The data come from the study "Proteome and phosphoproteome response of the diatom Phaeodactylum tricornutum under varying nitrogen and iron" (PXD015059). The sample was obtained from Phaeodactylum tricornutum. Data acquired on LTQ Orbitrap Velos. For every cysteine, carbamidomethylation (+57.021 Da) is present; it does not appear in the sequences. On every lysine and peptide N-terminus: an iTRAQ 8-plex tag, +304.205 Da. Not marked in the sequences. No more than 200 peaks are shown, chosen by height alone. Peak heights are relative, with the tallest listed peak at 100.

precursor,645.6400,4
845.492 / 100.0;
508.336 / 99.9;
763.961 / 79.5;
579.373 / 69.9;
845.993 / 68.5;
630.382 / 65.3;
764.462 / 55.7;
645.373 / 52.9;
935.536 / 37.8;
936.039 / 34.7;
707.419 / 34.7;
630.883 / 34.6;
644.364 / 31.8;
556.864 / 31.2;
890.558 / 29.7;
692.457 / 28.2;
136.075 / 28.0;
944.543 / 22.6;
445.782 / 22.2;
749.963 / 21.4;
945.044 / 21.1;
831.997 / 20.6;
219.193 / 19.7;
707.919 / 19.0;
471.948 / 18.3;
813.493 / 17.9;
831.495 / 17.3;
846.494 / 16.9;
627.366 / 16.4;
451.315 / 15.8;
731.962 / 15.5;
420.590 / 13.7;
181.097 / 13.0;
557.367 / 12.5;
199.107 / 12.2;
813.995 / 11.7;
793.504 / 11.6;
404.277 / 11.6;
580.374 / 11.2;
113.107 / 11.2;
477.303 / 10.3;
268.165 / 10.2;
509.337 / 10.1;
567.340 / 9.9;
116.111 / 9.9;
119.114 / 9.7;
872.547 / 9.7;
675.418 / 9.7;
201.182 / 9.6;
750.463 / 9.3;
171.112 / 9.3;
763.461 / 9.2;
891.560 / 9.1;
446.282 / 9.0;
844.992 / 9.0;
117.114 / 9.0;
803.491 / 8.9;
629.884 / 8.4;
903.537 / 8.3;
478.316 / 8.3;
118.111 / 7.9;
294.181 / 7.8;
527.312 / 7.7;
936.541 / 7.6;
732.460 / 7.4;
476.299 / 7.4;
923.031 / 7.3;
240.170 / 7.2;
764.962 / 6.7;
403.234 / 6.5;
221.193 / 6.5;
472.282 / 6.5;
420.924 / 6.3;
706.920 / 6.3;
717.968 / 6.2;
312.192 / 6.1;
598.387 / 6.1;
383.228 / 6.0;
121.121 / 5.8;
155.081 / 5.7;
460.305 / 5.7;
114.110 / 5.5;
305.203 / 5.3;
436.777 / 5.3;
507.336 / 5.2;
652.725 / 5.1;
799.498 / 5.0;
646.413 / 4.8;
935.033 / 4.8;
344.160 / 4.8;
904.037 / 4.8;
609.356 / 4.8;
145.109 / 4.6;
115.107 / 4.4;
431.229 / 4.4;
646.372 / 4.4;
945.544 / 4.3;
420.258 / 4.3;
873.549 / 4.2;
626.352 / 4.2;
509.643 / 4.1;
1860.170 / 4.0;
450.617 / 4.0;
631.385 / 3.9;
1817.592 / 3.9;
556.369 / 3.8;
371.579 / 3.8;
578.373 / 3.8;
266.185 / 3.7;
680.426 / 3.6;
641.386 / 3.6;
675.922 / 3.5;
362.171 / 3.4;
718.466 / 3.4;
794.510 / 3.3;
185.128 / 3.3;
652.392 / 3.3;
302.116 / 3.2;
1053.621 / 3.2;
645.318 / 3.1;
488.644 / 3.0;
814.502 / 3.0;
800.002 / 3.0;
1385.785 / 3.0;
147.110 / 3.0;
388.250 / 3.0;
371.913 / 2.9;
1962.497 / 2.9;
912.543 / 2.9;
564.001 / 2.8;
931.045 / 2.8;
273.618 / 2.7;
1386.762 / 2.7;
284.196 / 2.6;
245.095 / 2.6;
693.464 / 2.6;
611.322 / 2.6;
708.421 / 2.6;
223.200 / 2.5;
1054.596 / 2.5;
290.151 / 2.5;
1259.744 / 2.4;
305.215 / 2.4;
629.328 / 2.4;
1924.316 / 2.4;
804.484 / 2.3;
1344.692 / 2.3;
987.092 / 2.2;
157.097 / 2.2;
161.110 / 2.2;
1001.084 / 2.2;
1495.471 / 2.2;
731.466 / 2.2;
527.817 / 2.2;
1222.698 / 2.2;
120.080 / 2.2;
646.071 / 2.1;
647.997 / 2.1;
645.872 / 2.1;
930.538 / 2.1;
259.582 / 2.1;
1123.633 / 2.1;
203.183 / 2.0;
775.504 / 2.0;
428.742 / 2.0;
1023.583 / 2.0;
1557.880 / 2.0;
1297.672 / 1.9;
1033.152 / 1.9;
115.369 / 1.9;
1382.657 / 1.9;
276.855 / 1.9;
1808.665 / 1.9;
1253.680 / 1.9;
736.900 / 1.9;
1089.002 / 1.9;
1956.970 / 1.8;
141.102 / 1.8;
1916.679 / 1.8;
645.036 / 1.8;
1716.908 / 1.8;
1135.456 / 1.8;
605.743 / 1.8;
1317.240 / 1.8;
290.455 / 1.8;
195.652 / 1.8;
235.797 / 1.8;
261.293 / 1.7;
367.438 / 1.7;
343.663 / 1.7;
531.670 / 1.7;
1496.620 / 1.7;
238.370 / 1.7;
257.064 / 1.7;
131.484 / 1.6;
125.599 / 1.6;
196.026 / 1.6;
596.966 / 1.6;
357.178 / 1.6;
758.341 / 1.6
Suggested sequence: VYLKM(ox)PGLYPTLAGK
Confidence in the match: very high
Lower-ranked matches: -
Mods: oxidation on M5 | Molecular formula: C100[13C]21H199N26[15N]3O29S | Mass error: -0.6 ppm | Protein's organism: Phaeodactylum tricornutum | Neutral mass: 2578.531 Da
Ion assignments: 113.107 [tag reporter] | 114.110 [tag reporter] | 115.107 [tag reporter] | 116.111 [tag reporter] | 117.114 [tag reporter] | 118.111 [tag reporter] | 119.114 [tag reporter] | 121.121 [tag reporter] | 136.075 [imm Y] | 155.081 [int PG] | 171.112 [int GL] | 181.097 [int PT-H2O] | 185.128 [int LA] | 199.107 [int PT] | 245.095 [int M(ox)P] | 268.165 [int PGL] | 294.181 [int PTL-H2O] | 302.116 [int M(ox)PG] | 305.215 [intact tag] | 312.192 [int PTL] | 344.160 [int YPT-H2O] | 362.171 [int YPT] | 383.228 [int PTLA] | 388.250 [y5-H2O++] | 404.277 [b1] | 431.229 [int PGLY] | 436.777 [y6-H2O++] | 445.782 [y6++] | 446.282 [y6++ iso1] | 451.315 [y1] | 508.336 [y2] | 509.337 [y2 iso1] | 527.312 [y7++] | 527.817 [y7++ iso1] | 556.864 [b4++] | 557.367 [b4++ iso1] | 567.340 [b2] | 579.373 [y3] | 580.374 [y3 iso1] | 629.328 [int PGLYPT] | 630.382 [b5++] | 630.883 [b5++ iso1] | 631.385 [b5++ iso2] | 641.386 [p-NH3++++] | 680.426 [b3] | 692.457 [y4] | 693.464 [y4 iso1] | 707.419 [b7++] | 707.919 [b7++ iso1] | 708.421 [b7++ iso2] | 763.961 [b8++] | 764.462 [b8++ iso1] | 764.962 [b8++ iso2] | 793.504 [y5] | 794.510 [y5 iso1] | 845.492 [b9++] | 845.993 [b9++ iso1] | 846.494 [b9++ iso2] | 872.547 [y6-H2O] | 873.549 [y6-H2O iso1] | 890.558 [y6] | 891.560 [y6 iso1] | 935.536 [b11-H2O++] | 936.039 [b11-H2O++ iso1] | 936.541 [b11-H2O++ iso2] | 944.543 [b11++] | 945.044 [b11++ iso1] | 945.544 [b11++ iso2] | 1001.084 [b12++] | 1053.621 [y7] | 1259.744 [b5]